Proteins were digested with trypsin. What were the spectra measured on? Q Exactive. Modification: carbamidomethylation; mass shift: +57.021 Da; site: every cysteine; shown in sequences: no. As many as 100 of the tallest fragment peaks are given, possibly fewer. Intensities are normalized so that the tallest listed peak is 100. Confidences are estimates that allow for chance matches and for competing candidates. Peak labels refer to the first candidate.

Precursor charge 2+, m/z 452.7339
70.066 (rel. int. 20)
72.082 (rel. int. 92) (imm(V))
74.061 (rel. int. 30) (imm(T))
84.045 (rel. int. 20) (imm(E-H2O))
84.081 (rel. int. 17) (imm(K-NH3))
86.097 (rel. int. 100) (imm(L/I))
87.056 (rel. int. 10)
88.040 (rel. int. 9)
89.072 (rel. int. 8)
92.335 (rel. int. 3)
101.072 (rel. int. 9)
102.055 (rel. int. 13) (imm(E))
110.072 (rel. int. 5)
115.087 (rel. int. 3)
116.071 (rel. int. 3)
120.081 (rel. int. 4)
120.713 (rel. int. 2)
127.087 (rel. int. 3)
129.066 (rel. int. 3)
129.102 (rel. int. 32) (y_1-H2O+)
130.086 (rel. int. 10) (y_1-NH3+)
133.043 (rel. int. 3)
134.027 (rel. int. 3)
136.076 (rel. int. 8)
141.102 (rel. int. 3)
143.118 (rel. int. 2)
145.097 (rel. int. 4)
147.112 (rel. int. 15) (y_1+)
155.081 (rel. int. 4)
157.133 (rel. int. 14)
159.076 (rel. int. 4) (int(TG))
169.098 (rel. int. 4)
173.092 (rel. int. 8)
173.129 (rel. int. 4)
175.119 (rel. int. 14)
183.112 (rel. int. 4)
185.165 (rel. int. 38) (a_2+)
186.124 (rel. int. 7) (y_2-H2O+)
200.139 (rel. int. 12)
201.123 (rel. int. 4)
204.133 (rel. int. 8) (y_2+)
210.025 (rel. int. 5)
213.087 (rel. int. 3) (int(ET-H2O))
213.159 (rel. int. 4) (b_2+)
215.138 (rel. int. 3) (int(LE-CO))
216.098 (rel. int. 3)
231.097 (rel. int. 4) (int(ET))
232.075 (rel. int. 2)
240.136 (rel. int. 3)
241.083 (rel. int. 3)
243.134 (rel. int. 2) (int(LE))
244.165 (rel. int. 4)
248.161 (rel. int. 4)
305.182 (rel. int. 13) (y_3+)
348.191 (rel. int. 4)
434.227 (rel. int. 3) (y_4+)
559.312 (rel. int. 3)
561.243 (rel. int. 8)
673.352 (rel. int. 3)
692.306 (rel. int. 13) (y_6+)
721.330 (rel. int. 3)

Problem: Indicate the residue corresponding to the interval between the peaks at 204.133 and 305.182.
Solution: Peak-to-peak difference 101.049; matches threonine (T), residue mass 101.048.

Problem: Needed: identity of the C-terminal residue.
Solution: Lysine, K.

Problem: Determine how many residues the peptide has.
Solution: The peptide has 8 residues.

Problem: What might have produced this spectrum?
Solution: VLEEETGK
Assignment confidence: very strong